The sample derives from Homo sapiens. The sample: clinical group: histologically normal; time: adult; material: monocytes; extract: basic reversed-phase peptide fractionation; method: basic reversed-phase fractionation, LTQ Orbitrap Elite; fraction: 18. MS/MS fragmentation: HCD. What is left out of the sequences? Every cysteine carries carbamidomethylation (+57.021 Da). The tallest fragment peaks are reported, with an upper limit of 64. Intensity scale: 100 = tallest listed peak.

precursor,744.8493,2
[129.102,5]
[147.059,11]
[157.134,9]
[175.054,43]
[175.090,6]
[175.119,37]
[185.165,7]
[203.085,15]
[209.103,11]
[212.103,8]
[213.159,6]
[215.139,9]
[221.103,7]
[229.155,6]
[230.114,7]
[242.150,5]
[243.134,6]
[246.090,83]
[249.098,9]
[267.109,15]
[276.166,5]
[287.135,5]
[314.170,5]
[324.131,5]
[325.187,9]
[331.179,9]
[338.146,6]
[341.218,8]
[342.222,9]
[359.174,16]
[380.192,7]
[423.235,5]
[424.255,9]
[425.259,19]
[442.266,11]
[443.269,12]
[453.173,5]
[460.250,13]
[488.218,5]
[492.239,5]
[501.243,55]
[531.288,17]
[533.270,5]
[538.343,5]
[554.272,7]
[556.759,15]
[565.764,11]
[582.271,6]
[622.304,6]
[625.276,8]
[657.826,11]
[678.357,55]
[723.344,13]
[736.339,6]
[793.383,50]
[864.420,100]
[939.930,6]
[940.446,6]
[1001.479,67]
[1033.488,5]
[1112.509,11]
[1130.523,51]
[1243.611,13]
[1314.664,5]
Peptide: [Carbamyl]-MAIEHADFAGVER
Estimated confidence: 99%
Formula: C63H97N19O21S | Monoisotopic mass: 1487.6827 Da | Mass error: +0.9 ppm | Intensity explained: 78% | Backbone bonds with an ion: 10 of 12 | Protein: T-complex protein 1 subunit beta (CCT2, P78371) | Location: 310-322 | Precursor neutral mass: 1487.684 Da
Explained peaks:
- a1, 147.06
- b1, 175.05
- y1, 175.12
- int(HA), 209.10
- int(IE-CO), 215.14
- int(IE), 243.13
- b2, 246.09
- int(EH-H2O), 249.10
- int(EH), 267.11
- y2-NH3, 287.14
- int(AIE), 314.17
- int(HAD), 324.13
- a3, 331.18
- int(EHA), 338.15
- b3, 359.17
- int(IEH), 380.19
- int(EHAD), 453.17
- y4, 460.25
- b4, 488.22
- y9-H2O 2+, 492.24
- y9 2+, 501.24
- y5, 531.29
- y10-H2O 2+, 556.76
- y10 2+, 565.76
- y11 2+, 622.30
- b5, 625.28
- y12 2+, 657.83
- y6, 678.36
- precursor-NH3 2+, 736.34
- y7, 793.38
- y8, 864.42
- y9, 1001.48
- y10-H2O, 1112.51
- y10, 1130.52
- y11, 1243.61